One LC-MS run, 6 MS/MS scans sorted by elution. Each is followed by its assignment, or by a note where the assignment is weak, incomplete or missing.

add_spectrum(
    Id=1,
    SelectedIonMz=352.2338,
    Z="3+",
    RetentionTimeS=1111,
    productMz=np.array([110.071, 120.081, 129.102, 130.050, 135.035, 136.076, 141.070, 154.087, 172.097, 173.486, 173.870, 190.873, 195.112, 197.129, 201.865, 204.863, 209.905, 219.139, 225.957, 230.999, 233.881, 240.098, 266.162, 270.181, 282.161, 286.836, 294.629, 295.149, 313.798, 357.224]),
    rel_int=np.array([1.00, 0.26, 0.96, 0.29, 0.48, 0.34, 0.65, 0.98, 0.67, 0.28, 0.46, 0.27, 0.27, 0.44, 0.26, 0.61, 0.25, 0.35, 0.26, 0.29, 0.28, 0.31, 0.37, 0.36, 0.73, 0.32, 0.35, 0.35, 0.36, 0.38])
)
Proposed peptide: none found

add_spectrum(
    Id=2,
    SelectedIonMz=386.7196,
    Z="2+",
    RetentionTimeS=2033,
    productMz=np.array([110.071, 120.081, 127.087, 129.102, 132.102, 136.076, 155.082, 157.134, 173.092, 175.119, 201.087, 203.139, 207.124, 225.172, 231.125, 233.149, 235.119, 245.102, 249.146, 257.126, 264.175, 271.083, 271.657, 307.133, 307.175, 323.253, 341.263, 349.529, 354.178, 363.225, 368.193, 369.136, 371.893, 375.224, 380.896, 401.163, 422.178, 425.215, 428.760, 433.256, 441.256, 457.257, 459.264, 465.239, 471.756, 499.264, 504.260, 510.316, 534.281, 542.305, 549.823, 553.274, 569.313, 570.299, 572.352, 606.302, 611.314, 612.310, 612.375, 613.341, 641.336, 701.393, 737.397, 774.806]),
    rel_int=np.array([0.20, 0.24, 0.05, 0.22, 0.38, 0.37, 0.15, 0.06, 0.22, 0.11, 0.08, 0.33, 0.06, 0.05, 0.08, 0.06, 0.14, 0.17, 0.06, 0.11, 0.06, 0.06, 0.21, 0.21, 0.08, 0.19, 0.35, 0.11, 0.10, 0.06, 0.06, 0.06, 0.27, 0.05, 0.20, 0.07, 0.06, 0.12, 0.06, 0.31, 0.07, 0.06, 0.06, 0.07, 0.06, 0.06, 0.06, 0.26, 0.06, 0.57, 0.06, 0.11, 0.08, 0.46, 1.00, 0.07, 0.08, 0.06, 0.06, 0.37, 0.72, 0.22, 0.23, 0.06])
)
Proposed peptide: AEAAARAL (confidence 35%)
Fragment matches:
572.352  y6
641.336  b7
542.305  a6
570.299  b6
132.102  y1
613.341  a7
203.139  y2
701.393  y7
173.092  a2
553.274  b6-NH3
201.087  b2

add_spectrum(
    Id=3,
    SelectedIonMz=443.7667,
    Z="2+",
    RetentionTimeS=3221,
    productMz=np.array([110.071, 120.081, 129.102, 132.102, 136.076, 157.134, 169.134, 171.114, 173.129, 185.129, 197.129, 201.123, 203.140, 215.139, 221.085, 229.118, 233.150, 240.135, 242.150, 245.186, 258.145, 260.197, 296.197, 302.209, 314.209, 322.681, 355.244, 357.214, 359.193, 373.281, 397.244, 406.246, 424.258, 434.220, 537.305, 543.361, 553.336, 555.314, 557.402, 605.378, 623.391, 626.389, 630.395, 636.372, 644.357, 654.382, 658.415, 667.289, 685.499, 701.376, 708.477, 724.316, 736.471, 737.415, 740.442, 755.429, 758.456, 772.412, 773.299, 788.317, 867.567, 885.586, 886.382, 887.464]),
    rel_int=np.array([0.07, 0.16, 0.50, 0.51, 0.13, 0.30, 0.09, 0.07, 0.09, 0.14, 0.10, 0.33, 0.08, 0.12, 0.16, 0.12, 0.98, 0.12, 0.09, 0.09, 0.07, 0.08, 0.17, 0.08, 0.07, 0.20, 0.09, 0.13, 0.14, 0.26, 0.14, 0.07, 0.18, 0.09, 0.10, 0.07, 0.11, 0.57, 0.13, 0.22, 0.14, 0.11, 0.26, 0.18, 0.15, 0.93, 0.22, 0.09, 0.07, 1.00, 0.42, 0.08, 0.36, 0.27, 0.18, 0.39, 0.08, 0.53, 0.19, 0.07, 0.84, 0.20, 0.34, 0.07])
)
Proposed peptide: KETPVVTI (confidence 95%)
Modifications: none | Share of listed intensity explained: 34% | Cleavages seen: 5 of 7 | Order not shown by the fragments: K1-E2, P4-V5
Fragment matches:
233.150  y2
654.382  b6
555.314  b5
132.102  y1
755.429  b7
737.415  b7-H2O
636.372  b6-H2O
296.197  internal-PVV
397.244  internal-TPVV
359.193  b3
215.139  y2-H2O
240.135  b2-H2O
626.389  a6
537.305  b5-H2O
258.145  b2
314.209  y3-H2O

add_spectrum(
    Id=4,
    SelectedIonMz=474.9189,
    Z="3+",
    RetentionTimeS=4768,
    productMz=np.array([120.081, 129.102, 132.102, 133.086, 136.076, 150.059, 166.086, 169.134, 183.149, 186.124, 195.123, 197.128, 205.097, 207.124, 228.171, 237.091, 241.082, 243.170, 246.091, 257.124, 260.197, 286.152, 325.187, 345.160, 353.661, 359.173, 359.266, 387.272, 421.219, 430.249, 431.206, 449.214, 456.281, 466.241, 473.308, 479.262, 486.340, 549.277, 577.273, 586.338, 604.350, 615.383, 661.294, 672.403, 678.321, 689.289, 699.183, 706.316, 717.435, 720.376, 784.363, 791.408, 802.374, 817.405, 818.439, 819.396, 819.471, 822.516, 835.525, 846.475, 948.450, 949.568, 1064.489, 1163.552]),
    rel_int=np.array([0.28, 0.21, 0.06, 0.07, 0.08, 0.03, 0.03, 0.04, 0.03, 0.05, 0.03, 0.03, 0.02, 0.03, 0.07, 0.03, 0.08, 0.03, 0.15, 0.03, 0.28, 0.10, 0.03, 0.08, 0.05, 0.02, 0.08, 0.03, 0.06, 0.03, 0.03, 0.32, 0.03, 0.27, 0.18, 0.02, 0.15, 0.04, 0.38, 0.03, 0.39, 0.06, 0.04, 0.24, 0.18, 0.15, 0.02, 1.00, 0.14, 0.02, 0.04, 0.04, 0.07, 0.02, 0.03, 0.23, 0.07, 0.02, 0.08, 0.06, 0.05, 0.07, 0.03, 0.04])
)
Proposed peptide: REYQELMNVKL (confidence 99%)
Modifications: none | Share of listed intensity explained: 65% | Cleavages seen: 9 of 10 | Order not shown by the fragments: R1-E2
Fragment matches:
706.316  b5
604.350  y5
577.273  b4
449.214  b3
260.197  y2
819.396  b6
473.308  y4
678.321  a5
246.091  internal-MN
689.289  b5-NH3
717.435  y6
286.152  b2
345.160  internal-MNV
136.076  immonium Y
359.266  y3
802.374  b6-NH3
228.171  internal-VK
846.475  y7
421.219  a3
132.102  y1
353.661  b5(2+)
549.277  a4
1163.552  b9
791.408  a6
431.206  b3-H2O
243.170  y2-NH3
456.281  y4-NH3
1064.489  b8
479.262  y8-NH3(2+)
359.173  internal-LMN

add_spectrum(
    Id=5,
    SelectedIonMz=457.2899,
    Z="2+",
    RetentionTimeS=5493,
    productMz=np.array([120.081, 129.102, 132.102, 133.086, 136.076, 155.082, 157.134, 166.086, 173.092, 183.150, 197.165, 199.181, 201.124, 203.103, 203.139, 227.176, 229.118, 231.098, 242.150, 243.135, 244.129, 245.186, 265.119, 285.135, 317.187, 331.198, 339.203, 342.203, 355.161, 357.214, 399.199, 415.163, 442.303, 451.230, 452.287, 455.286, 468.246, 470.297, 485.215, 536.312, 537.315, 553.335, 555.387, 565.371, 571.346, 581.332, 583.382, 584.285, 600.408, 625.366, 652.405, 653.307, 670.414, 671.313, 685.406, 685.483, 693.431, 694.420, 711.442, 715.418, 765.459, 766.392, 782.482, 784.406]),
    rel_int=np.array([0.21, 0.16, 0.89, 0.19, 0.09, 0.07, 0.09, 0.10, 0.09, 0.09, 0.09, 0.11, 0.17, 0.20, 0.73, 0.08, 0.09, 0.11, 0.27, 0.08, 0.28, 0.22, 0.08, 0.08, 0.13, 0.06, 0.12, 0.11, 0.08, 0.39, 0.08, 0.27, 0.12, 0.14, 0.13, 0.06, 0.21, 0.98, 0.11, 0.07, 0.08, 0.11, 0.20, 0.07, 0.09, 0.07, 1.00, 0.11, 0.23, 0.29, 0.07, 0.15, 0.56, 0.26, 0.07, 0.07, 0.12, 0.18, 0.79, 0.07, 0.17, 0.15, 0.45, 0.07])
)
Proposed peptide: KDLLLQAL (confidence 95%)
Modifications: none | Share of listed intensity explained: 57% | Cleavages seen: 6 of 7 | Order not shown by the fragments: K1-D2
Fragment matches:
583.382  b5
470.297  b4
132.102  y1
711.442  b6
203.139  y2
782.482  b7
357.214  b3
244.129  b2
242.150  internal-LQ
555.387  a5
694.420  b6-NH3
201.124  internal-DL-CO
452.287  b4-H2O
339.203  b3-H2O
693.431  b6-H2O
442.303  a4
342.203  internal-DLL
199.181  internal-LL-CO
229.118  internal-DL
227.176  internal-LL
565.371  b5-H2O
455.286  internal-DLLL
331.198  y3

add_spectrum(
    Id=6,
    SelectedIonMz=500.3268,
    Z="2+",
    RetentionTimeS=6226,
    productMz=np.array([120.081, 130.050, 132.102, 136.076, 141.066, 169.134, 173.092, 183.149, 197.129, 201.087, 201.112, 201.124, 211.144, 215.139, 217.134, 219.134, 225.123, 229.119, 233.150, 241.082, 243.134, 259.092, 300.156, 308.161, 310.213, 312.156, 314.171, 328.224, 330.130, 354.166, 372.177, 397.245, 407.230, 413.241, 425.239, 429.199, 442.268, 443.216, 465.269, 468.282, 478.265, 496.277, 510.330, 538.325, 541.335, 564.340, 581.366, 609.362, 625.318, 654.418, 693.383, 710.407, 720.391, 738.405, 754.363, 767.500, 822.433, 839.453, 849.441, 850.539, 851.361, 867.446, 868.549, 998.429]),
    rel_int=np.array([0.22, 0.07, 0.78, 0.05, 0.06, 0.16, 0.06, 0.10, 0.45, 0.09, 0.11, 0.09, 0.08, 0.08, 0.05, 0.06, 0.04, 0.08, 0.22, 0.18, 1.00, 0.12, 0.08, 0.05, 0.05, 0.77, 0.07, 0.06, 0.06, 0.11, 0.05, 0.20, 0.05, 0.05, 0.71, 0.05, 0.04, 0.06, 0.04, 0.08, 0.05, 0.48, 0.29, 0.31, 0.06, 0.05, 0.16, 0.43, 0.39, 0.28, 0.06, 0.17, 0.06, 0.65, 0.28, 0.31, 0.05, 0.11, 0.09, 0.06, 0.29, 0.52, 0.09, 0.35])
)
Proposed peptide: KAIEVLLTL (confidence 55%) or TGALVVLLTL (confidence 25%) or SLNILLLTL (confidence 10%)
Fragment matches (first sequence):
132.102  y1
425.239  b4-NH3
767.500  b7
654.418  b6
233.150  y2
868.549  b8
215.139  y2-H2O
314.171  internal-AIE
328.224  y3-H2O
850.539  b8-H2O
541.335  b5
413.241  internal-AIEV
442.268  b4

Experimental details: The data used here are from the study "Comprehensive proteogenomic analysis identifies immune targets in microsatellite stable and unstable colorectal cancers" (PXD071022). The sample analysed here came from Homo sapiens. Experimental condition: material: primary tumor tissue (large intestine); clinical group: colorectal adenocarcinoma; extract: HLA class I peptides (W6/32 immunoprecipitation). Digestion protocol: none (no protease). Tandem mass spectra were obtained on Orbitrap Ascend.